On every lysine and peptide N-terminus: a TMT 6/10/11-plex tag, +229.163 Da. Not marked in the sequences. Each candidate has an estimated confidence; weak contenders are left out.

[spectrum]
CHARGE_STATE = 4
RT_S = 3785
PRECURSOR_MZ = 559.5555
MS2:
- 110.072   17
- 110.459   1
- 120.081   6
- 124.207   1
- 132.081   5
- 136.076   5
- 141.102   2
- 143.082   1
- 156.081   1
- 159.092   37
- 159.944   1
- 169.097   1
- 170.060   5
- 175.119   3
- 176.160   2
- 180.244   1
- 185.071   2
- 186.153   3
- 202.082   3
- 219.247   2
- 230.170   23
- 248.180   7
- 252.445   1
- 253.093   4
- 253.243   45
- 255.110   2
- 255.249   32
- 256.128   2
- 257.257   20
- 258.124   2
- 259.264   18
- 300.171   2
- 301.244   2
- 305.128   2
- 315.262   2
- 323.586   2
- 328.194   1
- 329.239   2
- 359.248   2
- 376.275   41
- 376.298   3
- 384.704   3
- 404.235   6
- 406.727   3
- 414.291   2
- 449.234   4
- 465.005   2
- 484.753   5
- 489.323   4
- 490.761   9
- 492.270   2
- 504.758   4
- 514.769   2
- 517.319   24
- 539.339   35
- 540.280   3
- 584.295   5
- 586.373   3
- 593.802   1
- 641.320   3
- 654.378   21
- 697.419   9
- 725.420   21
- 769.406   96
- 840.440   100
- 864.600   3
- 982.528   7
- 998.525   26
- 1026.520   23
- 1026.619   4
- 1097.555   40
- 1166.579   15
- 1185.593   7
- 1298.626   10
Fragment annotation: 110.072 [H immonium], 136.076 [Y immonium], 159.092 [W immonium], 202.082 [internal-SN], 230.170 [whole tag], 253.093 [internal-HD], 258.124 [internal-AW], 300.171 [internal-IW], 359.248 [y(1)-NH3], 376.275 [y(1)], 404.235 [b(2)], 489.323 [a(3)], 504.758 [b(7)-H2O++], 517.319 [b(3)], 539.339 [y(2)], 540.280 [b(8)-H2O++], 654.378 [b(4)], 725.420 [y(3)], 769.406 [b(5)], 840.440 [b(6)], 998.525 [a(7)], 1026.520 [b(7)], 1097.555 [b(8)], 1166.579 [b(9)-H2O], 1298.626 [b(10)]
Ranking:
* SSLHDAWASNVIWYK - very high
Modified residues: only the fixed ones | Monoisotopic mass: 2234.1890 Da | Mass error: +1.7 ppm | Matched intensity: 69% | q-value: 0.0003 | Order not shown by the fragments: S1-S2, S9-N10, V11-I12

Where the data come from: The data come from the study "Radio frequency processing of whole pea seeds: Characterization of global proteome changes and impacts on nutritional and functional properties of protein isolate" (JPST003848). The sample analysed here came from Lathyrus oleraceus subsp. oleraceus. Recorded for this sample: material: seed protein isolate. Proteins were cut into peptides with trypsin. The instrument was Q Exactive.